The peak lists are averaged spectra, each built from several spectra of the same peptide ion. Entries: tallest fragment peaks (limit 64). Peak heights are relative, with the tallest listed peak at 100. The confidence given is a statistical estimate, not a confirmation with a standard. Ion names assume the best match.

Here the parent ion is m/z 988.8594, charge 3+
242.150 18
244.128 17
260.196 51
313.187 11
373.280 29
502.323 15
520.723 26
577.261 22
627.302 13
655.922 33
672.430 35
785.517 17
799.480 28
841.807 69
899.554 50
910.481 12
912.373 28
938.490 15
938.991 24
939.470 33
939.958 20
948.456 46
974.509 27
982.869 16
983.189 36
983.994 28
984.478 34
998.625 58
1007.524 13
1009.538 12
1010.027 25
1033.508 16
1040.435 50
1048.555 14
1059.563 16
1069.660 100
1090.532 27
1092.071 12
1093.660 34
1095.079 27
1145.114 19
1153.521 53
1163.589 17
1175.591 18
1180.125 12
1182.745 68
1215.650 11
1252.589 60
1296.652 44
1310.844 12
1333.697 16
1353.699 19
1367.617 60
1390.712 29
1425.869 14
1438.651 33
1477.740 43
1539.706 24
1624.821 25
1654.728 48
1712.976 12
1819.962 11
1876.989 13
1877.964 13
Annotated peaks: 260.196 y2 +LK, 373.280 y3 +I, 502.323 y4 +E, 672.430 y6 +GL, 785.517 y7 +I, 899.554 y8 +N, 998.625 y9 +V, 1069.660 y10 +A, 1182.745 y11 +L, 1310.844 y12 +K, 655.922 y12^2, 1425.869 y13 +D, 799.480 y15^2 +AT, 1712.976 y16 +D, 912.373 b8, 1040.435 b9 +Q, 520.723 b9^2, 1153.521 b10 +I, 577.261 b10^2, 1252.589 b11 +V, 1367.617 b12 +D, 1438.651 b13 +A, 1539.706 b14 +T, 1654.728 b15 +D, 948.456 b17^2 +KL, 1033.508 b19^2 +AV, 1090.532 b20^2 +N, 1175.591 b22^2 +IG, 1296.652 b24^2 +LE, 983.189 parent-NH3^3, 242.150 int QI, 244.128 int DK
Possible sequences:
  Q(-17.03)QSN(+0.98)DRAQQIVDATDKLAVNIGLEILK - 0.99
Modifications: cyclisation to pyroglutamate on Q1 and deamidation on N4; Formula: C127H214N36O45; Calculated monoisotopic mass: 2963.5564 Da; Backbone bonds with an ion: 18 of 26; Taxon: Escherichia coli

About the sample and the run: The sample was obtained from Escherichia coli. Fragmentation used: HCD.